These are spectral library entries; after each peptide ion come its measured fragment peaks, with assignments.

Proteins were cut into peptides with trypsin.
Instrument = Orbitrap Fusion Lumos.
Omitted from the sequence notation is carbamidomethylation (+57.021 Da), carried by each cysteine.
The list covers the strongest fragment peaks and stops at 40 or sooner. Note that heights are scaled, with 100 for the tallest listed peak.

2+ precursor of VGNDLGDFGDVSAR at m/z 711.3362
129.102 (21%) <a2>
136.076 (22%)
147.112 (12%)
171.113 (10%) <internal-LG>
175.119 (29%) <y1>
183.149 (13%)
204.134 (11%)
207.113 (18%)
216.098 (15%)
235.108 (8%)
262.151 (9%)
284.124 (13%)
287.099 (13%) <internal-GND>
355.162 (9%)
371.241 (8%)
432.257 (28%) <y4>
583.273 (11%)
587.313 (17%)
604.303 (15%) <y6>
647.394 (11%)
682.346 (9%)
751.373 (55%) <y7>
771.328 (15%)
783.473 (47%)
811.387 (9%)
832.496 (9%)
833.486 (9%)
866.402 (19%) <y8>
870.502 (20%)
904.473 (9%)
923.423 (100%) <y9>
963.445 (12%)
1036.509 (19%) <y10>
1073.517 (10%)
1085.604 (14%)
1125.585 (11%)
1151.531 (8%) <y11>
1186.633 (13%)
1211.593 (10%)
1222.650 (8%)
Confidence in the match: very high

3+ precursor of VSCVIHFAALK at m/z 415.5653
120.081 (52%) <imm. F>
129.102 (83%) <y1-18>
130.086 (50%) <y1-17>
136.076 (76%)
147.113 (80%) <y1>
157.134 (29%)
175.119 (24%)
185.129 (33%)
185.165 (31%)
230.151 (24%)
232.112 (26%)
248.070 (46%)
248.161 (100%)
251.150 (20%)
256.130 (30%)
260.197 (21%) <y2>
285.135 (21%)
290.151 (22%) <internal-FAA>
344.977 (52%)
347.139 (23%) <b3>
361.245 (34%)
369.225 (27%)
402.272 (21%) <y4>
405.213 (24%)
427.209 (25%) <internal-HFAA>
432.282 (99%)
460.254 (20%)
523.257 (21%)
536.254 (19%)
540.293 (43%)
545.366 (23%)
549.339 (35%) <y5>
580.245 (18%)
686.399 (73%) <y6>
699.321 (25%)
744.349 (19%)
799.479 (36%) <y7>
815.389 (23%)
886.423 (28%)
898.550 (20%) <y8>
Confidence in the match: very high

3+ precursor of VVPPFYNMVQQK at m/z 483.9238
129.102 (14%) <y1-18>
130.086 (7%) <y1-17>
136.076 (17%) <imm. Y>
147.113 (14%) <y1>
171.149 (34%) <a2>
183.149 (22%)
199.144 (11%) <b2>
204.134 (9%)
211.145 (15%)
217.134 (7%)
258.145 (12%) <y2-17>
275.172 (8%) <y2>
305.183 (18%)
324.229 (13%)
342.183 (21%) <internal-PPF>
385.220 (14%) <y3-18>
386.206 (22%) <y3-17>
403.231 (10%) <y3>
421.282 (10%)
434.226 (9%)
502.301 (21%) <y4>
505.247 (13%) <internal-PPFY>
534.366 (7%)
547.310 (19%)
602.262 (13%)
619.288 (27%) <internal-PPFYN>
633.340 (10%) <y5>
645.305 (22%)
660.393 (55%)
663.409 (10%)
707.293 (11%)
747.383 (10%) <y6>
750.330 (21%) <internal-PPFYNM>
773.477 (27%)
849.397 (11%)
870.530 (100%)
910.444 (8%) <y7>
967.576 (56%)
1154.569 (10%) <y9>
1251.620 (12%) <y10>
Confidence in the match: very high

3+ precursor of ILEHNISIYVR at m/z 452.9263
120.074 (19%)
136.075 (26%) <imm. Y>
173.128 (8%)
175.119 (26%) <y1>
199.180 (19%) <a2>
221.103 (8%)
235.144 (22%)
244.165 (8%)
249.097 (15%) <internal-EH-18>
252.108 (13%) <internal-HN>
257.160 (8%) <y2-17>
267.109 (21%) <internal-EH>
274.186 (11%) <y2>
317.175 (10%)
341.218 (33%)
363.140 (12%) <internal-EHN-18>
380.192 (11%) <internal-LEH>
381.151 (13%) <internal-EHN>
420.223 (11%) <y3-17>
437.249 (53%) <y3>
466.241 (7%)
494.234 (16%) <internal-LEHN>
516.311 (13%)
550.333 (38%) <y4>
579.325 (10%) <a5>
607.318 (29%) <b5>
637.364 (88%) <y5>
676.338 (7%)
692.407 (12%)
702.391 (29%) <b6-18>
750.447 (44%) <y6>
757.360 (9%)
789.423 (9%) <b7-18>
847.467 (11%) <y7-17>
864.490 (100%) <y7>
875.457 (9%)
984.538 (13%)
1001.548 (66%) <y8>
1095.557 (7%)
1243.675 (7%) <y10>
Confidence in the match: very high

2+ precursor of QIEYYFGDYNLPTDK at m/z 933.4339
175.119 (12%)
196.144 (19%)
197.128 (34%)
214.155 (42%) <a2>
225.123 (18%) <b2-17>
242.150 (15%) <b2>
262.140 (12%) <y2>
265.118 (11%) <internal-EY-28>
293.113 (20%) <internal-EY>
299.139 (18%) <internal-YY-28>
312.155 (12%)
314.136 (10%) <internal-PTD>
327.135 (15%) <internal-YY>
331.143 (10%)
353.183 (18%) <b3-18>
354.166 (20%) <b3-17>
363.187 (12%) <y3>
371.192 (14%) <b3>
380.146 (14%)
442.230 (17%) <y4-18>
460.240 (100%) <y4>
488.220 (10%)
563.248 (9%)
573.323 (14%) <y5>
687.358 (10%)
705.357 (33%)
710.312 (10%)
727.445 (12%)
728.448 (25%)
836.397 (21%)
850.429 (12%) <y7>
998.428 (10%) <b8-18>
1022.485 (17%) <y9>
1048.476 (44%)
1161.566 (10%)
1169.546 (19%) <y10>
1211.545 (14%)
1275.547 (14%)
1289.627 (12%)
1332.628 (11%)
Confidence in the match: very high